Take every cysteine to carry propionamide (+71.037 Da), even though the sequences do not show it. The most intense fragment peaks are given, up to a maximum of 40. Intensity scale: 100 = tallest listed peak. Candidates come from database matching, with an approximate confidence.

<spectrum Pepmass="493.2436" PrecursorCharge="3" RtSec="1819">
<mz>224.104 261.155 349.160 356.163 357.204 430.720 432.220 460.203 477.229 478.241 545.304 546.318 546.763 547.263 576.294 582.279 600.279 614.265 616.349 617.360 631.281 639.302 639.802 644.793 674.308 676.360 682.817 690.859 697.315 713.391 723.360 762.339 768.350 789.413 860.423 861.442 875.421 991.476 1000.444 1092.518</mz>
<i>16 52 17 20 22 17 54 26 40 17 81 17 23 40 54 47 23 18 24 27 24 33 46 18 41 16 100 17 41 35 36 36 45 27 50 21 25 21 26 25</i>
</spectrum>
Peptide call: LSNATMHFVSENK (confident)
Mods: none
Precursor error: +4.0 ppm
Share of listed intensity explained: 48%
Bond coverage: 10 of 12
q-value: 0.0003
From protein: CYFIP-related Rac1 interactor A (CYRIA, Q9H0Q0)
Species: Homo sapiens
Residues the ladder does not order: S10-E11, N12-K13
Fragment assignments:
* 261.155 = y2
* 477.229 = y4
* 576.294 = y5
* 723.360 = y6
* 860.423 = y7
* 430.720 = y7²⁺
* 991.476 = y8
* 1092.518 = y9
* 546.763 = y9²⁺
* 582.279 = y10²⁺
* 639.302 = y11²⁺
* 682.817 = y12²⁺
* 460.203 = y4-NH3
* 674.308 = y12-NH3²⁺
* 600.279 = b6-H2O
* 639.802 = y11²⁺ 13C

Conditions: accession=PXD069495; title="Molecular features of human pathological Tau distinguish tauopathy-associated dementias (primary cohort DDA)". The sample was taken from Homo sapiens. Sample conditions: material: cerebral cortex; clinical group: chronic traumatic encephalopathy; extract: sarkosyl-insoluble fraction. Proteins were subjected to digestion with trypsin. What were the spectra measured on? timsTOF Pro.